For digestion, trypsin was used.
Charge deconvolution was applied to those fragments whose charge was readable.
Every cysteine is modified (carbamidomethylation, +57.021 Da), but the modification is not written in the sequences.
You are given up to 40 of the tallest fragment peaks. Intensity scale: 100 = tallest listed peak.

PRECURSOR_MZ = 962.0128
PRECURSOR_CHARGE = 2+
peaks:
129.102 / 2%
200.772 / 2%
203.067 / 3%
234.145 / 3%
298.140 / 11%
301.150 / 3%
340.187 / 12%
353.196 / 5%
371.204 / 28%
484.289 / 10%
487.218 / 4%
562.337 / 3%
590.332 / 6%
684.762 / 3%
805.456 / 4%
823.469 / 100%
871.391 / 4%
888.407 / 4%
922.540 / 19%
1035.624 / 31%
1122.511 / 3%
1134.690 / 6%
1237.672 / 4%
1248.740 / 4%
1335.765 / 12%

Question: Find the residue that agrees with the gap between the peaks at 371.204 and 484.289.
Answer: Gap of 113.085 observed, consistent with residue mass 113.084 for leucine or isoleucine (L/I).

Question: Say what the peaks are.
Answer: 234.145 is y2+ +SK, 371.204 is y3+ +H, 484.289 is y4+ +I, 823.469 is y7+ +PEI, 922.540 is y8+ +V, 1035.624 is y9+ +L, 1134.690 is y10+ +V, 1248.740 is y11+ +N, 1335.765 is y12+ +S, 203.067 is b2+ +DS, 487.218 is b5+ +LNG, 888.407 is b9+, 129.102 is y1-H2O+, 353.196 is y3-H2O+, 805.456 is y7-H2O+, 298.140 is b3-H2O+, 301.150 is int(SNV), 340.187 is int(PEI), 590.332 is int(PEIIH)

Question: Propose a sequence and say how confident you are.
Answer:
1) DSLNGTSNVLVPEIIHSK [99%]

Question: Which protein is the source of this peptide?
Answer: Nucleolar protein 6-like (LOC113504068, A0A7E5WP85, Trichoplusia ni), residues 96 to 113.

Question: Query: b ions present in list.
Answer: b2, b5 and b9.

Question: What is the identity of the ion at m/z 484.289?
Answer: What appears at m/z 484.289 is y4+, namely the last 4 residues (IHSK), charge 1+.

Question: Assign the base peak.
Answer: That peak, m/z 823.469, is y7+: the last 7 residues (PEIIHSK), charge 1+.